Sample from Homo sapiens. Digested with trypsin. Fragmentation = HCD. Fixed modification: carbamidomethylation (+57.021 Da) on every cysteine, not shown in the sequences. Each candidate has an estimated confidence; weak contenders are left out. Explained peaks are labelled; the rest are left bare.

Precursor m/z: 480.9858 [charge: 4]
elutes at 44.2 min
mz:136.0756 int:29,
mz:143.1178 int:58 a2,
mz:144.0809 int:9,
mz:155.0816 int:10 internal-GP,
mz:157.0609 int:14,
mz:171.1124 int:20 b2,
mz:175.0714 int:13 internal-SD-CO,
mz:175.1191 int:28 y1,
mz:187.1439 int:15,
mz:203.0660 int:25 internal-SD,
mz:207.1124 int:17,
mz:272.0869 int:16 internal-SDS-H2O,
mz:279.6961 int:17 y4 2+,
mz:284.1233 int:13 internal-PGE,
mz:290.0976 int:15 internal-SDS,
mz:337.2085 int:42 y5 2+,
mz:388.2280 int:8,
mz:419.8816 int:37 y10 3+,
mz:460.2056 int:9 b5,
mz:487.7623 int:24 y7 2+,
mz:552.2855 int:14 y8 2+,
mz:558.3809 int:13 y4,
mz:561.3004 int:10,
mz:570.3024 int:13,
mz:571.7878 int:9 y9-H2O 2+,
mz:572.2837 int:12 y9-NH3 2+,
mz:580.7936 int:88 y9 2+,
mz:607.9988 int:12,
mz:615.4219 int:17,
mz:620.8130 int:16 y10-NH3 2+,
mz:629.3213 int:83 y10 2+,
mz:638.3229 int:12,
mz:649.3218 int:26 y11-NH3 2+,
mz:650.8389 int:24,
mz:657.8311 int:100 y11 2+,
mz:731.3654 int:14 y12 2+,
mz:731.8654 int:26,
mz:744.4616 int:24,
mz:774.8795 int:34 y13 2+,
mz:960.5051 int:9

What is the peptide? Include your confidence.
* AVSDSFGPGEWDDRKVR - 99%

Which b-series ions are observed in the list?
b2 and b5.